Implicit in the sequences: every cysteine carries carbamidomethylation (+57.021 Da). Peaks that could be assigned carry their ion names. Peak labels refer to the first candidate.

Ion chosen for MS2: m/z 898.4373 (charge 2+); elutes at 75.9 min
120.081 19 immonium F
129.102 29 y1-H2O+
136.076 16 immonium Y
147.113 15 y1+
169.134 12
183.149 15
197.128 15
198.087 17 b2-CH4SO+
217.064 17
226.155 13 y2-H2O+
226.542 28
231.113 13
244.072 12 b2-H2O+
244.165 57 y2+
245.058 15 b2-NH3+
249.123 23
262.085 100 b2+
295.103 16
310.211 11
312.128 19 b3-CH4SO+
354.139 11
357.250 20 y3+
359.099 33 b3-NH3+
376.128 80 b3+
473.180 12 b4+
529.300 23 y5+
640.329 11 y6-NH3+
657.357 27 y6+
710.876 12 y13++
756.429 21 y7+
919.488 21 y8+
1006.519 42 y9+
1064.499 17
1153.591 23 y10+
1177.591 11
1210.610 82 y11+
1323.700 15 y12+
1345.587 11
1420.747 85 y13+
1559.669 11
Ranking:
1. M(ox)NNPLGFSYVQGDLPK: very high
Modifications: oxidation on M1
Calculated mass: 1794.8611 Da
Precursor mass error: -0.6 ppm
Bonds covered: 13 of 15
Protein match: Beta-glucosidase (Ferpe_0040, H9U9K9)
Position in protein: 303-318
Species: Fervidobacterium pennivorans
Precursor neutral mass: 1794.860 Da
Specificity: one end was not made by the enzyme

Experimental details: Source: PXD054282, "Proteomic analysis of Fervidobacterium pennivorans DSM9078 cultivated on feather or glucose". The sample was sourced from Fervidobacterium pennivorans DSM 9078. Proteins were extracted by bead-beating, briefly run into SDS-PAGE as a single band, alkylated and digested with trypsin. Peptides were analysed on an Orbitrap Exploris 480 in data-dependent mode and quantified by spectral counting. Sample details: strain: DSM 9078; genome: CP003260. For digestion, trypsin was used. The instrument used was Orbitrap Exploris 480.